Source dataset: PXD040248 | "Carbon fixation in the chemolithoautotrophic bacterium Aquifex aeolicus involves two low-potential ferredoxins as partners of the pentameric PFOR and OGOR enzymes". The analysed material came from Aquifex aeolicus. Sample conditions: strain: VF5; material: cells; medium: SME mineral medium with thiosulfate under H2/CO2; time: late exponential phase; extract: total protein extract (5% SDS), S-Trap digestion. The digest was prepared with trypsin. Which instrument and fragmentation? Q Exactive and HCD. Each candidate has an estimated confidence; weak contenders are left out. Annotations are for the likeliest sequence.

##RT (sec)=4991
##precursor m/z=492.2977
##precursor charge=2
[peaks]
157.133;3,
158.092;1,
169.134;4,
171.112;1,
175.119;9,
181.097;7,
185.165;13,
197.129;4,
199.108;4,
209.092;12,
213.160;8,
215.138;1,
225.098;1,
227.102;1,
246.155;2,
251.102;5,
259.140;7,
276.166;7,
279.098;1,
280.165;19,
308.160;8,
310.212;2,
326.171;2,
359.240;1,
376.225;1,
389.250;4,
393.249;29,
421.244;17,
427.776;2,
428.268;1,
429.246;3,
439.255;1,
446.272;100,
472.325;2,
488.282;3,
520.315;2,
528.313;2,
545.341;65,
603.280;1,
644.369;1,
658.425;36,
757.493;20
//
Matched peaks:
545.341 → y4
658.425 → y5
757.493 → y6
421.244 → b4-18
185.165 → VI-28 internal
209.092 → b2-18
175.119 → y1
308.160 → b3-18
213.160 → VI internal
199.108 → a2
169.134 → PV-28 internal
197.129 → PV internal
427.776 → y7^2
310.212 → PVI internal
326.171 → b3
528.313 → y4-17
227.102 → b2
158.092 → y1-17
439.255 → b4
Likeliest peptide: EPVIEKLR (moderate, 75%) or anything else (very low, 25%)
Measured neutral mass: 982.581 Da